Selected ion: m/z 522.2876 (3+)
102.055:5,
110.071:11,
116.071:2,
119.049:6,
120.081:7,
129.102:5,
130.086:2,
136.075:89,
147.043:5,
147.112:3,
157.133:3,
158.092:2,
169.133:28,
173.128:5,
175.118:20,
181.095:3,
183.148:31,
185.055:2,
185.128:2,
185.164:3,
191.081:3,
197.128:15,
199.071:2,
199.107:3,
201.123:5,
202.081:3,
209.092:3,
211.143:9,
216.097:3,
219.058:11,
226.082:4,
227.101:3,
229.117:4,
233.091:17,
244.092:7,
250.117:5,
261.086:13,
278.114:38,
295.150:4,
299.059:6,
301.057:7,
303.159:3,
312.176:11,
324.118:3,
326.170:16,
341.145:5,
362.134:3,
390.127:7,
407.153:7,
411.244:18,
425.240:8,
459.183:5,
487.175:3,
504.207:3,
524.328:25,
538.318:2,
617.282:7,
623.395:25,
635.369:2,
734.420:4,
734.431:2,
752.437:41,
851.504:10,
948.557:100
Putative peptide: YNEPVPIEVLVHR (high, 99%)
Modified residues: none
Elemental formula: C72H113N19O20
Explained intensity: 66%
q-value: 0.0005
Protein match: Proteasome core particle subunit alpha 3 (DASC09_041490, A0AAV5QQX5)
Order not fixed by the main ion series: Y1-N2, V5-I7
Fragment ions:
E immonium 102.055
H immonium 110.071
Y immonium 136.075
y1-NH3 158.092
PV-CO internal 169.133
y1 175.118
PI-CO internal 183.148
PV internal 197.128
EP-CO internal 199.107
EV-CO internal 201.123
EP-H2O internal 209.092
PI internal 211.143
NE-CO internal 216.097
NE-H2O internal 226.082
EP internal 227.101
EV internal 229.117
NE internal 244.092
a2 250.117
b2-NH3 261.086
b2 278.114
y2-NH3 295.150
y2 312.176
EPV internal 326.170
NEP internal 341.145
b3-NH3 390.127
b3 407.153
y3 411.244
b4-NH3 487.175
b4 504.207
y4 524.328
y5 623.395
y11-H2O^2 635.369
y6-H2O 734.431
y6 752.437

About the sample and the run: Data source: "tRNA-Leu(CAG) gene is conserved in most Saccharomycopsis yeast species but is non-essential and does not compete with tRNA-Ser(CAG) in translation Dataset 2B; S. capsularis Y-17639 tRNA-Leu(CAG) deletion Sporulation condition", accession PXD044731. Taxon: Saccharomycopsis capsularis. Experimental condition: strain: NRRL Y-17639; genotype: tRNA-Leu(CAG) deletion; material: cells; treatment: sporulation condition; medium: YM agar; time: 24 days at 25 °C. The enzyme used for digestion was trypsin. The experiment used Q Exactive as its mass spectrometer. Multiply charged fragments may be listed at their singly charged m/z, since the data were charge-deconvoluted.